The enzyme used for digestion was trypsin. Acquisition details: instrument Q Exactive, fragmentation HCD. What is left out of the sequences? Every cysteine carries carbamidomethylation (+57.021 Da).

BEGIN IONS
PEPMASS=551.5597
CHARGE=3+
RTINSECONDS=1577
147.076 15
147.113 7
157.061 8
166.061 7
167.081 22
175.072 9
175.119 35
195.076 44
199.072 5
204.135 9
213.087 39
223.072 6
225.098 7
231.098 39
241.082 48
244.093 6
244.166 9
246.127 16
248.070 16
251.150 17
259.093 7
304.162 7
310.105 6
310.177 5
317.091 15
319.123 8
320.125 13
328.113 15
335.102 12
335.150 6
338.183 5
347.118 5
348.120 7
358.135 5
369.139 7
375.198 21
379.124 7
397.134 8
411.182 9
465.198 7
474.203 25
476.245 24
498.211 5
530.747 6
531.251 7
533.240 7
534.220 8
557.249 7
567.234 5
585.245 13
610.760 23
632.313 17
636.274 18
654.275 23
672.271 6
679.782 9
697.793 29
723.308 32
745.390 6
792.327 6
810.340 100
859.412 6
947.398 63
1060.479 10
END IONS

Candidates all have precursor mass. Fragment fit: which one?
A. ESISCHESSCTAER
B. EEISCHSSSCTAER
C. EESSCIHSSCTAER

Option C. Match counts for b and y ions: 7 for A, 9 for B and 15 for C.

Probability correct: 99%
Assignments: y7 (810.340) | y8 (947.398) | b2-18 (241.082) | a2 (231.098) | y1 (175.119) | y6 (723.308) | y12^2 (697.793) | y8^2 (474.203) | y4 (476.245) | y11^2 (654.275) | y10^2 (610.760) | y3 (375.198) | y5 (636.274) | int IH (251.150) | int SC (248.070) | int SS-28 (147.076) | b3-18 (328.113) | int SSC-18 (317.091) | int SSC (335.102) | y9 (1060.479) | int SS (175.072) | int CIH (411.182) | int SS-18 (157.061) | int HS (225.098) | y2 (304.162) | b2 (259.093) | y8-18^2 (465.198) | y9^2 iso1 (531.251) | y7-18 (792.327) | y9^2 (530.747) | int SCIH (498.211) | int IHS (338.183)